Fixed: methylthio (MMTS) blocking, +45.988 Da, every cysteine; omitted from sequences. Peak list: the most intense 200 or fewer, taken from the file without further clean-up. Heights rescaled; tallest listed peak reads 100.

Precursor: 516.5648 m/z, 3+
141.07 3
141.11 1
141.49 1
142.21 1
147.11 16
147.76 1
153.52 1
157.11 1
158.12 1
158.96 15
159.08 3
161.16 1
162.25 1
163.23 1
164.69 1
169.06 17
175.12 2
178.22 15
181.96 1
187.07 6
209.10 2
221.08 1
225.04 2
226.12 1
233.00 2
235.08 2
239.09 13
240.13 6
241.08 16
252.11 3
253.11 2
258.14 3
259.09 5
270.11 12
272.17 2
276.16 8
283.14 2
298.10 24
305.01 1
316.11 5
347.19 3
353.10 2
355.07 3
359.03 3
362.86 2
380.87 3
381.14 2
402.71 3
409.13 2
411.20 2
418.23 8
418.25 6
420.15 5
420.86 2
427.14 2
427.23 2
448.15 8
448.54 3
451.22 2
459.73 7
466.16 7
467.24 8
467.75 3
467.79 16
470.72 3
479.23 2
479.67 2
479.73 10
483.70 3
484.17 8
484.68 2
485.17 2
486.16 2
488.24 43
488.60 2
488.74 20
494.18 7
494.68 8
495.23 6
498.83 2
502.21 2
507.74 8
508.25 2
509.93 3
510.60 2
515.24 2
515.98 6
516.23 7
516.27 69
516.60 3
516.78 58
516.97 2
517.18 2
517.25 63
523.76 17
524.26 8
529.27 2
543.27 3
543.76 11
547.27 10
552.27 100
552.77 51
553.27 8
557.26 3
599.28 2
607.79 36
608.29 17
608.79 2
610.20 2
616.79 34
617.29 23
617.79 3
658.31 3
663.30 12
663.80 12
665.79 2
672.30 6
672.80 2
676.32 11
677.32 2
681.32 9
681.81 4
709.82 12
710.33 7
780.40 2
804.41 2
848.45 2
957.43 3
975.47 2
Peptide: EGEEGAGNKEEAAEK - very high
PTMs: none | Elemental formula: C61H98N18O29 | Calculated monoisotopic mass: 1546.6747 Da | Precursor error: -1.4 ppm | Matched intensity: 55% | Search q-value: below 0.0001
Peak annotations: 147.11: y1 | 159.08: a2 | 169.06: b2-H2O | 187.07: b2 | 241.08: int. EE-H2O | 258.14: y2-H2O | 259.09: int. EE | 276.16: y2 | 298.10: b3-H2O | 316.11: b3 | 347.19: y3 | 402.71: y7++ | 418.23: y4 | 427.14: b4-H2O | 451.22: y8-NH3++ | 459.73: y8++ | 479.23: y9-H2O++ | 479.73: y9-NH3++ | 484.17: b5-H2O | 485.17: b5-H2O isotope | 488.24: y9++ | 488.74: y9++ isotope | 523.76: y10++ | 524.26: y10++ isotope | 543.27: y11-H2O++ | 543.76: y11-NH3++ | 547.27: y5 | 552.27: y11++ | 552.77: y11++ isotope | 553.27: y11++ 2nd isotope | 607.79: y12-H2O++ | 608.29: y12-H2O++ isotope | 608.79: y12-H2O++ 2nd isotope | 616.79: y12++ | 617.29: y12++ isotope | 617.79: y12++ 2nd isotope | 658.31: y6-H2O | 672.30: y13-H2O++ | 672.80: y13-H2O++ isotope | 676.32: y6 | 677.32: y6 isotope | 681.32: y13++ | 709.82: y14++ | 710.33: y14++ isotope | 804.41: y7 | 975.47: y9

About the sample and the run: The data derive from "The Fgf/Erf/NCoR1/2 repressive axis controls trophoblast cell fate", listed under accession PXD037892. The material is from Mus musculus. Sample details: strain: TSGFP trophoblast stem cell line; material: trophoblast stem cells; genotype: Tbl1x-3xFlag overexpression; treatment: PD0325901; dose: 3 µM; extract: anti-FLAG co-immunoprecipitation of nuclear extract, on-bead digest; method: Orbitrap Fusion Lumos. The digestion used trypsin. Fragmentation used: HCD.